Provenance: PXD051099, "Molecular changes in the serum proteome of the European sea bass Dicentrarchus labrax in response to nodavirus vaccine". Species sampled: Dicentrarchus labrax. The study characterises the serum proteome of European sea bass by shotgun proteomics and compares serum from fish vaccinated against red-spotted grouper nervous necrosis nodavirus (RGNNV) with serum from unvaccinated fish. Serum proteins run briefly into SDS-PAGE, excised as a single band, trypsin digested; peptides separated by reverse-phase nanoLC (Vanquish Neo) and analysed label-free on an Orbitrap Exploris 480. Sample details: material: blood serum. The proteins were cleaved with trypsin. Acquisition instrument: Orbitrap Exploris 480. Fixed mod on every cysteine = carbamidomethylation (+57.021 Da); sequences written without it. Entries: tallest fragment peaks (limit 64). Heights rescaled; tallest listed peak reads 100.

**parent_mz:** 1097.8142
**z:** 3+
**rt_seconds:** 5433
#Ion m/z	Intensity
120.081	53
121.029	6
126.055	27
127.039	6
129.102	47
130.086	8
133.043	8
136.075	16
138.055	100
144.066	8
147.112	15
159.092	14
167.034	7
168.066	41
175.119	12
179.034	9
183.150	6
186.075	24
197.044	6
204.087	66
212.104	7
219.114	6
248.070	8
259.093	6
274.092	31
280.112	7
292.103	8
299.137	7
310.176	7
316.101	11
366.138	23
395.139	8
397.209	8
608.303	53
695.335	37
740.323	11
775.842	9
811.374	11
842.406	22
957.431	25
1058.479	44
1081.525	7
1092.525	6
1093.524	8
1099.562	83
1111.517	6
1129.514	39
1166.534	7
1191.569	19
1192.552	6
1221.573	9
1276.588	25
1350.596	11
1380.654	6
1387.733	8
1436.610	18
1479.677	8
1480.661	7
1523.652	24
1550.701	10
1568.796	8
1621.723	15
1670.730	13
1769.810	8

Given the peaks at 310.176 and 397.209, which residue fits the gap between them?
Delta = 87.033; match: serine (S) (residue mass 87.032).

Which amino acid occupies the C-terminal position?
Lysine, K.

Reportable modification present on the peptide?
No modifications to list.

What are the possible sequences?
LKVFASSDEDEEEAAFSCFATDFSPNSYK (high, 99%)

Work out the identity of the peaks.
ion	m/z
y1 +K	147.11
y2 +Y	310.18
y3 +S	397.21
y5 +PN	608.30
y6 +S	695.34
y7 +F	842.41
y8 +D	957.43
y9 +T	1058.48
y10 +A	1129.51
y11 +F	1276.59
y12 +C	1436.61
y13 +S	1523.65
y14 +F	1670.73
b10	1092.53
b11 +E	1221.57
b12 +E	1350.60
b13 +E	1479.68
b13^2+	740.32
b14 +A	1550.70
b14^2+	775.84
b15 +A	1621.72
b15^2+	811.37
y1-H2O	129.10
y1-NH3	130.09
y10-H2O	1111.52
PN internal	212.10
FA internal	219.11
SC internal	248.07
EE internal	259.09
SPN internal	299.14
FSC internal	395.14
imm F	120.08
imm C(cam)	133.04
imm Y	136.08

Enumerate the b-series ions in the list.
b10, b11, b12, b13, b14 and b15.